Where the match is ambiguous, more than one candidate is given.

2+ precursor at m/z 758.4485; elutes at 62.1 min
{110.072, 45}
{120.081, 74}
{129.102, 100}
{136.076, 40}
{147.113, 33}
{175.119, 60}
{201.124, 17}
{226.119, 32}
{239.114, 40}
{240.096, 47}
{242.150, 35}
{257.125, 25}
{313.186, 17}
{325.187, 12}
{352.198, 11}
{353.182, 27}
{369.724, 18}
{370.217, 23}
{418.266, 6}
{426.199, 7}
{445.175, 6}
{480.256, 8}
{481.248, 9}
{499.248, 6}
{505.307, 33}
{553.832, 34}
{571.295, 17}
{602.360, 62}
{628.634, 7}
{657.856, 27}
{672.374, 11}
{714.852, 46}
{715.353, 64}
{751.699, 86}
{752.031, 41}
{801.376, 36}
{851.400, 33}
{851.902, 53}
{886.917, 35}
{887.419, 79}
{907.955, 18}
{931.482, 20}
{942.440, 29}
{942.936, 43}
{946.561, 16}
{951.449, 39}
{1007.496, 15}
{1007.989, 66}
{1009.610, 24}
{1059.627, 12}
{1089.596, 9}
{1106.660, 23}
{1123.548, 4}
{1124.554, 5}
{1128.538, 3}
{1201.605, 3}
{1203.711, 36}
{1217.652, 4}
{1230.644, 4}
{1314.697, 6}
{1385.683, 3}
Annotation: 147.11 is y1 +K, 1009.61 is y9, 505.31 is y9(2+), 1106.66 is y10 +P, 553.83 is y10(2+), 1203.71 is y11 +P, 602.36 is y11(2+), 313.19 is b3 +LAQ, 129.10 is y1-H2O
Peptide: LAQPPPPQLLSLNK [probable, 90%]
Formula: C70H118N18O19
Calculated mass: 1514.8821 Da
Precursor mass error: +0.3 ppm
Intensity explained: 21%
Bond coverage: 4 of 13
Protein match: Bromodomain and PHD finger-containing protein 3 (Brpf3, B2KF05)
Position in protein: 781-794
Neutral mass: 1514.882 Da

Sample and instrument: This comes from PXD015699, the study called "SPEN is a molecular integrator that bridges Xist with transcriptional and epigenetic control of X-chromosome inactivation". The specimen is from Mus musculus. The sample: material: nuclear extract; extract: GFP-trap immunoprecipitate. Proteolytic enzyme: trypsin. Fragmentation was carried out by HCD, with Q Exactive HF-X as the instrument.